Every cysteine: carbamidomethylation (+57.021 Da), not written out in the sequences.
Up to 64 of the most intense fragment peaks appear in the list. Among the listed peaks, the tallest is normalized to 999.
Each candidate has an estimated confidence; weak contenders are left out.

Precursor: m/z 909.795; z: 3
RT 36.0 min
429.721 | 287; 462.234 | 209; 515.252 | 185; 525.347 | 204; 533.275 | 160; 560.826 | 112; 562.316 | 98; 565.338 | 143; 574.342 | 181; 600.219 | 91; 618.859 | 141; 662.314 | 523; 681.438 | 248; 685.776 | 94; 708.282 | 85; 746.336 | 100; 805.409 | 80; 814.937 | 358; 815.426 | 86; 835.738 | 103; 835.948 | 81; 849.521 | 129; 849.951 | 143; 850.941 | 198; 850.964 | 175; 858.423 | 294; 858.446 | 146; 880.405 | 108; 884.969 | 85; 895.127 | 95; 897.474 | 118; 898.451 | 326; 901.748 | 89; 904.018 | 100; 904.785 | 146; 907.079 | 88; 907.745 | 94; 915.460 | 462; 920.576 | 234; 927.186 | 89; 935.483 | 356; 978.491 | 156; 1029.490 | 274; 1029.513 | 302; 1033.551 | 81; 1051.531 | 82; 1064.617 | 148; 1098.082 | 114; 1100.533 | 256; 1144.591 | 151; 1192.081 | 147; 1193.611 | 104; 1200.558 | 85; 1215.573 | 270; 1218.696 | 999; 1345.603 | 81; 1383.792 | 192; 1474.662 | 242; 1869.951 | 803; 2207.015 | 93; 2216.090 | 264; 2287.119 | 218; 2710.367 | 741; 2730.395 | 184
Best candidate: AVAGLLRPAAGSTAFEDANGPVEADTAR (confident)
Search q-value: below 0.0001
Protein's organism: Caulobacter vibrioides
Precursor neutral mass: 2726.363 Da
Residues whose order the peaks leave open: A1-L6, P8-A9, G11-S12, T13-A14, P21-V22, D25-R28
Annotation: b14-H2O = 1218.696, b20 = 1869.951, y6 = 662.314, y9 = 915.460, b20²⁺ = 935.483, b19-NH3²⁺ = 898.451, y8 = 858.423, y8²⁺ = 429.721, y10 = 1029.490, y12 = 1215.573, y11 = 1100.533, b7 = 681.438, y14-NH3 = 1474.662, b10 = 920.576, y4 = 462.234, b6 = 525.347, b15 = 1383.792, y10²⁺ = 515.252, b13-H2O²⁺ = 574.342, y5 = 533.275, b12 = 1064.617, b18²⁺ = 849.951, b14²⁺ = 618.859, b9 = 849.521, y14²⁺ = 746.336, b22²⁺ = 1033.551, b17-H2O²⁺ = 805.409

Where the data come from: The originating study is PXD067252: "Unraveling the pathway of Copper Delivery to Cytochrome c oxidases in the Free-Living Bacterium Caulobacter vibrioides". Taxonomy: Caulobacter vibrioides NA1000. Recorded for this sample: strain: NA1000; material: whole cells. Enzyme used for proteolysis: trypsin. MS used: timsTOF Pro.